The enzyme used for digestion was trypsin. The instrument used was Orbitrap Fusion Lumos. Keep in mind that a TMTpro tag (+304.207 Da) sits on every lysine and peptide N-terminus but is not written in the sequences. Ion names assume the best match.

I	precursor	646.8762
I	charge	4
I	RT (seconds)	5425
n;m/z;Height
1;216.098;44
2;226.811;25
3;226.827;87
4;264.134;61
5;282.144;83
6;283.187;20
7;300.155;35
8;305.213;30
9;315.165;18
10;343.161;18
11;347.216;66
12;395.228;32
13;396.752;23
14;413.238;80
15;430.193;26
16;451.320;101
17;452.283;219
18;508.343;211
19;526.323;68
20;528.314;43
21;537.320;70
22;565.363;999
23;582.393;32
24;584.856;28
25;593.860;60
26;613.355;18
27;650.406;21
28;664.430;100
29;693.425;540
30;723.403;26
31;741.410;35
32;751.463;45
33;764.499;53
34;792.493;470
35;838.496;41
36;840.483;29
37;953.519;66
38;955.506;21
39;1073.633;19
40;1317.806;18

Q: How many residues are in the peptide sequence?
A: 19 residues long.

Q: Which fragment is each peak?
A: 565.363 (b2); 693.425 (b3); 792.493 (b4); 452.283 (b1); 508.343 (y2); 451.320 (y1); 664.430 (y4); 282.144 (int PTT-18); 413.238 (int PTTL); 526.323 (int PTTLL); 953.519 (y7); 764.499 (a4); 751.463 (y5); 216.098 (int SQ); 838.496 (y6); 300.155 (int PTT); 305.213 (tag ion); 430.193 (int SQVD); 283.187 (y3^2+); 1073.633 (b7-18); 613.355 (int PTTLLS); 1317.806 (b9); 343.161 (int QVD); 315.165 (int SQV)

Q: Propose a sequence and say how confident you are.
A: FIQVPTTLLSQVDSSVGGK, secure, 99%

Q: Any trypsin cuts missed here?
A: None were missed.

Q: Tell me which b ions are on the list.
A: b1, b2, b3, b4 and b9.

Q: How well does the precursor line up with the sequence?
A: Computed m/z 646.8765, giving -0.5 ppm error.

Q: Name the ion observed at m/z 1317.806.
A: Identity of m/z 1317.806: b9 - the first 9 residues (FIQVPTTLL), charge 1+.